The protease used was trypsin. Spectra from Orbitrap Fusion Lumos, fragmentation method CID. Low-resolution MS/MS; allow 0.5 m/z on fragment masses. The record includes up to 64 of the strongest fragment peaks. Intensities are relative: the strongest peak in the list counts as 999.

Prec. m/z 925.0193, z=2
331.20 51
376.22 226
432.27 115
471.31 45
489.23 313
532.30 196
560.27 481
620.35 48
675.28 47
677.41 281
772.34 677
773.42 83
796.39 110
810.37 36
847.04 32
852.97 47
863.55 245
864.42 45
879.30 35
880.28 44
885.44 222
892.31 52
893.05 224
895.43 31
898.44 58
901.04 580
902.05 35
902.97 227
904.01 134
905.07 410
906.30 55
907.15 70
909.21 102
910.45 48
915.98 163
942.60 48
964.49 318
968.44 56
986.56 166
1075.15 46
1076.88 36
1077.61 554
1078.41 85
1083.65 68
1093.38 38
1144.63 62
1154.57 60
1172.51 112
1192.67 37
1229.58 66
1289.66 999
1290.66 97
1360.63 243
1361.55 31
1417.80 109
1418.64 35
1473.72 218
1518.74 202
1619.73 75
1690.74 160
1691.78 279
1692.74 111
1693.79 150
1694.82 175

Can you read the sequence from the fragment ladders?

With a charge of 2+, the precursor at m/z 925.0193 amounts to 1848.024 Da as a neutral molecule.

With water plus a proton (19.018) as the starting point, the y ladder from the C-terminus reads:
y1 376.22: +357.20 = K(+229.16)
y3 620.35: +244.13 = a gap, perhaps D + E, or F + P, or L/I + M, or M(+15.99) + P
y4 677.41: +57.06 = G
y5 863.55: +186.14 = W
y6 964.49: +100.94 = T
y7 1077.61: +113.12 = L/I
y8 1192.67: +115.06 = D
y9 1289.66: +96.99 = P
y? 1417.80: +128.14 = a gap, perhaps Q, or A + G
y? 1518.74: +100.94 = T
From the final y ion to the whole peptide (MH+): 330.29 = T with the terminal +229.16

With a proton (1.007) as the starting point, the b ladder from the N-terminus reads:
b1 331.20: +330.19 = T with the terminal +229.16
b2 432.27: +101.07 = T
b? 560.27: +128.00 = a gap, perhaps Q, or A + G
b? 772.34: +212.07 = a gap, perhaps D + P, or L/I + V
b? 885.44: +113.10 = L/I
b? 986.56: +101.12 = T
b? 1172.51: +185.95 = W
b? 1229.58: +57.07 = G
b? 1473.72: +244.14 = a gap, perhaps D + E, or F + P, or L/I + M, or M(+15.99) + P
Delta mass, final b ion to full peptide (MH+ minus water): 357.30 = K(+229.16)

Together the steps give [TMT6plex]-TT<gap 128.00>PDLTWG<gap 244.14>K[TMT6plex], with each open stretch written as its mass. Any L could be I.

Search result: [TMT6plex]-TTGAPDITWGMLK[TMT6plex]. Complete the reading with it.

The gap of 128.00 is GA, calculated 128.059.
The gap of 244.14 is ML, calculated 244.125.
Whole peptide: calculated 1848.022 Da, measured 1848.024.

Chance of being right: 0.99
Assigned peaks: y9 = 1289.66, b6 = 772.34, y7 = 1077.61, b4 = 560.27, y6 = 964.49, b3 or y2 = 489.23, y4 = 677.41, y5 = 863.55, b11 or y10 = 1360.63, y1 = 376.22, b7 = 885.44, b12 = 1473.72, y12 = 1518.74, a4 = 532.30, b8 = 986.56, parent-H2O 2+ = 915.98, b2 = 432.27, b9 = 1172.51, y11 = 1417.80, y9 iso1 = 1290.66, b6 iso1 = 773.42, b10 = 1229.58, a9 = 1144.63, b9-H2O = 1154.57, b8-H2O = 968.44, b1 = 331.20, y3 = 620.35, y5 iso1 = 864.42, y8 = 1192.67, y11 iso1 = 1418.64